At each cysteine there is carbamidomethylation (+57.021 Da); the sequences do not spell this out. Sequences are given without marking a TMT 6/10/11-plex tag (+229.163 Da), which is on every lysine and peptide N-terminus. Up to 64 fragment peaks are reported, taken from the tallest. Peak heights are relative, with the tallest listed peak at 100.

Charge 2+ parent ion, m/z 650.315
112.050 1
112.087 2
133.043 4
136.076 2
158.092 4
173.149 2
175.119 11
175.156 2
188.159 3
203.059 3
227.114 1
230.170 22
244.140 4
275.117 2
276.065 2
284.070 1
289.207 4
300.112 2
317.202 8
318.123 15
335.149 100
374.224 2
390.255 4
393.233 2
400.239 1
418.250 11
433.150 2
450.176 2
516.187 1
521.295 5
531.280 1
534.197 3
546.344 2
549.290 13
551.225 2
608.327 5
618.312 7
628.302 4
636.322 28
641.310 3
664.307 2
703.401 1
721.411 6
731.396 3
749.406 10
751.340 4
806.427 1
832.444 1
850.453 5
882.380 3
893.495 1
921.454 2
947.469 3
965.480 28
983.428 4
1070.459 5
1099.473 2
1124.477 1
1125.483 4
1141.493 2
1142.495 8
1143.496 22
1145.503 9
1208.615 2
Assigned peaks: y1 175.119, y2 335.149, y3 450.176, y4 551.225, y5 664.307, y6 751.340, y7 882.380, y8 983.428, b1 317.202, b2 418.250, b3 549.290, b4 636.322, b5 749.406, b6 850.453, b7 965.480, y1-NH3 158.092, y2-NH3 318.123, y3-NH3 433.150, y4-NH3 534.197, b2-H2O 400.239, b3-H2O 531.280, b4-H2O 618.312, b5-H2O 731.396, b6-H2O 832.444, b7-H2O 947.469, a1 289.207, a2 390.255, a3 521.295, a4 608.327, a5 721.411, precursor-H2O 2+ 641.310, int. DC 276.065, imm(R-NH3) 112.087, imm(C(cam)) 133.043, whole tag 230.170
Best hit: STMSITDCR, near certain, 99%
Molecular formula: C48[13C]4H91N14[15N]O19S2
Calculated mass: 1298.6162 Da
Share of listed intensity explained: 78%
Bonds covered: 8 of 8
From protein: Ribonuclease pancreatic (RNASE1, P61823)
Protein's organism: Bos taurus
Specificity: one end was not made by the enzyme

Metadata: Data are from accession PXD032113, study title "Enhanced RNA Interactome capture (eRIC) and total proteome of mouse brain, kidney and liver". The sample derives from Mus musculus. The sample: strain: C57BL/6J; genotype: wild type. Cleaved with trypsin. The instrument used was Orbitrap Fusion Lumos.